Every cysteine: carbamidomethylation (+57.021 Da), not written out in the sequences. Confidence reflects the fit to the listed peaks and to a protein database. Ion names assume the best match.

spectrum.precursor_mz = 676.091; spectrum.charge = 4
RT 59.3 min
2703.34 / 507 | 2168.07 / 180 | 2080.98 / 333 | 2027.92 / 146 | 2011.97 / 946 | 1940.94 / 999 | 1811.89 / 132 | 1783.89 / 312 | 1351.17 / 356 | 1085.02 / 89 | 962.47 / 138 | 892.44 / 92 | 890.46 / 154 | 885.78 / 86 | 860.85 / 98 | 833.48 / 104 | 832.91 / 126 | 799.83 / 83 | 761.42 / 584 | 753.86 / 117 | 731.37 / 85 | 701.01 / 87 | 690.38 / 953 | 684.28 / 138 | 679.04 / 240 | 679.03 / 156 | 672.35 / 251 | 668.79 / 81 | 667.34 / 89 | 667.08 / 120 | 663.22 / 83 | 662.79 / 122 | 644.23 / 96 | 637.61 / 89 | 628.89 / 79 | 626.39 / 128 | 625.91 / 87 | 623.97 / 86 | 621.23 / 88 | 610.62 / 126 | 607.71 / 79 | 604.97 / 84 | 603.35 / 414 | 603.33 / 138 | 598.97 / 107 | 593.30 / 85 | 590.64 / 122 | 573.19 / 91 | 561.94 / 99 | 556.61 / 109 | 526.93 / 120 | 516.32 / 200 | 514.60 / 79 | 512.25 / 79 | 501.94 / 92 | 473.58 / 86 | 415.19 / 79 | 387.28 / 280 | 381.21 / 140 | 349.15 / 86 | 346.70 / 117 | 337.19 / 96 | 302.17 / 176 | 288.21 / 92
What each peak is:
y2 +LR: 288.21
y3 +V: 387.28
y4 +E: 516.32
y5 +S: 603.35
y5(2+): 302.17
y6 +S: 690.38
y7 +A: 761.42
y7(2+): 381.21
y8 +E: 890.46
b15(2+): 832.91
b16 +F: 1811.89
b17 +E: 1940.94
b18 +A: 2011.97
y6-17(2+): 337.19
b17-17(2+): 962.47
b19-18: 2080.98
b20-18: 2168.07
b20-17(2+): 1085.02
precursor(2+): 1351.17
Sequence: IKEGIDDAKHNLQDSFEASSEVLR, good, 90%
Share of listed intensity explained: 54%
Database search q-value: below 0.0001
Measured neutral mass: 2700.335 Da

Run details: Taxon: Flavobacterium johnsoniae. The sample: medium: CYE medium. Proteolytic enzyme: trypsin. Analysis was carried out on timsTOF Pro.